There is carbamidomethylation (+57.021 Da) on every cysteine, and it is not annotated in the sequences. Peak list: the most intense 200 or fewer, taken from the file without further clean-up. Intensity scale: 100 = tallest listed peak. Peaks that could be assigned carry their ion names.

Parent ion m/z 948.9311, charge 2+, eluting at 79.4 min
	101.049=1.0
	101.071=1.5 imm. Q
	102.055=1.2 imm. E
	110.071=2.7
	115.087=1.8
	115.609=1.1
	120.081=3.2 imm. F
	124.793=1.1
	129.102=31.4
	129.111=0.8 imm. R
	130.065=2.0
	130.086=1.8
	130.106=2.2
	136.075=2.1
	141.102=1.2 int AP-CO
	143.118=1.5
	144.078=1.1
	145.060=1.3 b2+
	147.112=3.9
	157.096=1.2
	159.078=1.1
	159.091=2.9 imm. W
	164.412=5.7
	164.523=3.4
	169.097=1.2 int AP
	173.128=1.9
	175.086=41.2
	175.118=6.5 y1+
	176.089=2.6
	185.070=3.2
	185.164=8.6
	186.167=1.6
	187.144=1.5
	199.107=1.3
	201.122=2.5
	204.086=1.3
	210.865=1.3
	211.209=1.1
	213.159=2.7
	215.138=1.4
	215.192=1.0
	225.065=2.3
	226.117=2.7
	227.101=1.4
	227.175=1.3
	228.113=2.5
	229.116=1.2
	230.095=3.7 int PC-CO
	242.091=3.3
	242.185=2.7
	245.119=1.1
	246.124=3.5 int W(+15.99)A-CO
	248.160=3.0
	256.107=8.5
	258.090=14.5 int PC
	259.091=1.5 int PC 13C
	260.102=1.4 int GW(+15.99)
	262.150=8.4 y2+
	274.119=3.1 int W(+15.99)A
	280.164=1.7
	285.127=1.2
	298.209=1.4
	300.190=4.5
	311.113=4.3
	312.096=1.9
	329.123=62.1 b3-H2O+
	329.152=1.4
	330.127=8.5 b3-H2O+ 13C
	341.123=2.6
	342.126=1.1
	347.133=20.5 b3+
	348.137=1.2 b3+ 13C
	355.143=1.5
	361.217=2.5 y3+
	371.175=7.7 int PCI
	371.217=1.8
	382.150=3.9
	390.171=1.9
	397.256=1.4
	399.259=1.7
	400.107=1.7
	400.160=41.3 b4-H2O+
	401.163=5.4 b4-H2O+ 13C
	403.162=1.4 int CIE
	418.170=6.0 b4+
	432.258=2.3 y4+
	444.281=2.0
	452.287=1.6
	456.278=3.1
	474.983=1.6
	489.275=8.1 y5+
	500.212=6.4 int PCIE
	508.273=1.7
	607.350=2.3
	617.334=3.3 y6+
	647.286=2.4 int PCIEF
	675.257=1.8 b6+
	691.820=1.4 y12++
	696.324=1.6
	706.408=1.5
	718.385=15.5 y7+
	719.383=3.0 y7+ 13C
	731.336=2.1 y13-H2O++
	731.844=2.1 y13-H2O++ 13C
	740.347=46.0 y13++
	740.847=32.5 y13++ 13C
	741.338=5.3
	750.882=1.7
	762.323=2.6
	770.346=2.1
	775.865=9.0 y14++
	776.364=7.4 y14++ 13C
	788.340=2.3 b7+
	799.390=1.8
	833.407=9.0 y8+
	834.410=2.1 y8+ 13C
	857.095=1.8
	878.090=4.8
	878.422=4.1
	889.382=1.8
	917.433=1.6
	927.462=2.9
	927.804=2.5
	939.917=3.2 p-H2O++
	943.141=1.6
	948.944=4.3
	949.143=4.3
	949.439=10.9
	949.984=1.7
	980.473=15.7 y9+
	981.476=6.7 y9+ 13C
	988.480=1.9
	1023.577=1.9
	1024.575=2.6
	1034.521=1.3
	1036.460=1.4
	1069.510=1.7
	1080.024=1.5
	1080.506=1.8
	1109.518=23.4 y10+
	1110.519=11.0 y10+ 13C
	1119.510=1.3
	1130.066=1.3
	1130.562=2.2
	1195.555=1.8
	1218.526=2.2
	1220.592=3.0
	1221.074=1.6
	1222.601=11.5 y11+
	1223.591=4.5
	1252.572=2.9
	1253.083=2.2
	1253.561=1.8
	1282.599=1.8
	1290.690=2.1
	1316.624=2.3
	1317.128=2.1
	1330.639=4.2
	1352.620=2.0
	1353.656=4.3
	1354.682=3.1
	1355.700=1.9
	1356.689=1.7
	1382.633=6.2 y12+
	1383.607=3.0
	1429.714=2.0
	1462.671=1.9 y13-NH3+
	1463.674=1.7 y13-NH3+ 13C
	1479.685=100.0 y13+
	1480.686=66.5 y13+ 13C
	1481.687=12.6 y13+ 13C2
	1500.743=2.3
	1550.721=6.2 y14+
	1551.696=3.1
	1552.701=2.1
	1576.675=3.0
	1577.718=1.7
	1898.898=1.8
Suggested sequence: SGW(+15.99)APCIEFDTQGAVSR
Conf.: 0.75
Other contenders: -
Observed mass: 1895.848 Da

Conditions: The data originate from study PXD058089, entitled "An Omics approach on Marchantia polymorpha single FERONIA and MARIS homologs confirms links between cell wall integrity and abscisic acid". The origin of the sample is Marchantia polymorpha. The sample: run type: fraction series; material: thallus with rhizoids; pooled conditions: Tak-1, Tak-2, Mpfer-1, Mpmri-1; extract: strong cation exchange fractionation; fraction: SCX fraction 8. Enzymatic digestion was performed using trypsin. Tandem mass spectra were obtained on Q Exactive Plus by means of HCD fragmentation.